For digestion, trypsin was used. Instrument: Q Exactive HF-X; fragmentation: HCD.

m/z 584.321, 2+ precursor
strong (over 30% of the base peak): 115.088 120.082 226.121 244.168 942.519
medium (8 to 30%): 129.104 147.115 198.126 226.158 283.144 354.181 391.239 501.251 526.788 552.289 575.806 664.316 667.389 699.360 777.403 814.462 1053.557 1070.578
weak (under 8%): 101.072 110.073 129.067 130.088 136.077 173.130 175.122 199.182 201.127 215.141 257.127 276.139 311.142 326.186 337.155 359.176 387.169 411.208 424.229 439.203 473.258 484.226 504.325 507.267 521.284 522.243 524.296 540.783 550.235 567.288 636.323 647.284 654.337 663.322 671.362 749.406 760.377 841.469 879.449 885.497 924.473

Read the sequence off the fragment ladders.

In neutral form, the 2+ precursor at m/z 584.321 has a mass of 1166.627 Da.

y ladder (C-terminus first), start = water + proton (19.018):
y1 147.115: +128.097 = K
y2 244.168: +97.053 = P
y3 391.239: +147.071 = F
y4 504.325: +113.086 = L/I
y5 667.389: +163.064 = Y
y6 814.462: +147.073 = F
y7 885.497: +71.035 = A
y8 942.519: +57.022 = G
y9 1070.578: +128.059 = Q
The gap from the last y ion to the whole peptide (MH+) is 97.06, which corresponds to P

Reading the b ions from the N-terminus, with a proton (1.007) as the start:
b2 226.121: +225.114 = tentatively P + Q, order unknown
b3 283.144: +57.023 = G
b4 354.181: +71.037 = A
b5 501.251: +147.070 = F
b6 664.316: +163.065 = Y
b7 777.403: +113.087 = L/I
b8 924.473: +147.070 = F
Gap from the last b ion to MH+ - H2O: 225.15 = tentatively K + P, order unknown

Peptide match PQGAFYLFPK; calc. mass 1166.612 Da. The ladders do not distinguish L from I.

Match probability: 99%
Assignments: 244.168 (y2), 942.519 (y8), 226.121 (b2), 120.082 (Imm-F), 391.239 (y3), 198.126 (a2), 147.115 (y1), 129.104 (y1-H2O), 226.158 (y2-H2O), 1070.578 (y9), 283.144 (b3), 354.181 (b4), 664.316 (b6), 575.806 (p-NH3 2+), 777.403 (b7), 1053.557 (y9-NH3), 667.389 (y5), 501.251 (b5), 814.462 (y6), 504.325 (y4), 439.203 (internal GAFY), 424.229 (internal FYL), 924.473 (b8), 130.088 (y1-NH3), 136.077 (Imm-Y), 749.406 (a7), 101.072 (Imm-Q), 311.142 (internal FY), 473.258 (a5), 484.226 (b5-NH3), 326.186 (a4), 885.497 (y7), 647.284 (b6-NH3), 636.323 (a6), 276.139 (internal GAF), 760.377 (b7-NH3), 337.155 (b4-NH3), 129.067 (internal GA), 257.127 (internal QGA), 521.284 (internal YLFP)